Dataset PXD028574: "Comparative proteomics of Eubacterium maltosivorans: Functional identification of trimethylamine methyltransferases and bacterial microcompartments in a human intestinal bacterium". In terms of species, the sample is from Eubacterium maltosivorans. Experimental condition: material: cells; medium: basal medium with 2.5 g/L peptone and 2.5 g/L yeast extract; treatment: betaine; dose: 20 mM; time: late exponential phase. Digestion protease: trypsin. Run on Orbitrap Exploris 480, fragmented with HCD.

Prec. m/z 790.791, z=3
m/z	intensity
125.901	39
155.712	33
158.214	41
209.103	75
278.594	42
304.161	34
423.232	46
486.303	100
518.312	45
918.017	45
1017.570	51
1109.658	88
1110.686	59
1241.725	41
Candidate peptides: {"AHITLPIDVGIMPVLAKDPTIR": 0.90}
PTMs: none
Elemental formula: C108H184N28O29S
Bonds covered: 6 of 21
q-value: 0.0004
Protein: Methylenetetrahydrofolate reductase (CPZ25_004245, A0A4P9C5J5)
Location: 193-214
Measured neutral mass: 2369.351 Da
Fragment ions:
486.30	y4
1109.66	y10
918.02	y17(2+)
209.10	b2
423.23	b4
1017.57	b10
518.31	b5-H2O